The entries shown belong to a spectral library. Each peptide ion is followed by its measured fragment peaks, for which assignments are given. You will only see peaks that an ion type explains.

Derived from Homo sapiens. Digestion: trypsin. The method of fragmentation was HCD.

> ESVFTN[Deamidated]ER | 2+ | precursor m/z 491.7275
120.081	509	Imm-F
158.092	10	y1-NH3
175.119	174	y1
189.087	41	a2
199.071	115	b2-H2O
217.081	60	b2
221.129	24	int FT-CO
231.113	12	int FT-H2O
249.122	48	int FT
286.150	37	y2-H2O
287.134	17	y2-NH3
298.139	62	b3-H2O
304.161	999	y2
325.151	45	y5-H2O++
334.156	19	y5++
364.151	14	int FTN[Deamidated]
374.687	20	y6-H2O++
418.204	10	y7-H2O++
419.188	194	y3
503.214	13	y4-NH3
520.237	426	y4
649.294	115	y5-H2O
667.305	555	y5
766.370	83	y6
Estimated probability: 99%

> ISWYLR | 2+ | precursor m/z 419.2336
136.076	66	Imm-Y
158.092	44	y1-NH3
159.091	482	Imm-W
173.128	546	a2
175.118	496	y1
201.123	221	b2
246.124	54	int SW-CO
271.176	70	y2-NH3
274.118	193	int SW
288.202	97	y2
350.147	52	int WY
434.240	85	y3-NH3
451.265	489	y3
637.345	741	y4
724.375	999	y5
Estimated probability: 99%

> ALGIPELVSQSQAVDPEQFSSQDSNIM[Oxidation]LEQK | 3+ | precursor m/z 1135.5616
120.082	152	Imm-F
147.113	242	y1
157.134	370	a2
185.129	528	b2
199.109	232	int PE-CO
216.098	233	int SQ
227.103	761	int PE
242.150	999	b3
257.162	235	y2-H2O
258.145	325	y2-NH3
275.172	381	y2
327.240	810	a4
340.188	540	int IPE
342.130	215	int DPE
355.162	796	int PEQ
355.232	400	b4
386.204	525	y3-H2O
404.214	412	y3
439.255	439	int PELV
470.188	346	int DPEQ
502.230	339	int PEQF
517.300	622	y4
581.331	259	b6
600.341	230	y5-CH4SO
654.343	194	int PELVSQ
664.333	804	y5
694.413	188	b7
765.488	178	a8
777.425	293	y6
793.482	538	b8
891.473	209	y7
914.494	195	y8-CH4SO
948.937	416	y16++
978.494	536	y8
1029.526	188	y9-CH4SO
1093.524	644	y9
1157.589	587	y10-CH4SO
1221.592	218	y10
1308.610	451	y11
1331.641	202	y12-CH4SO
1393.770	218	b14
1395.647	628	y12
1508.804	283	b15
1542.710	324	y13
Estimated probability: 99%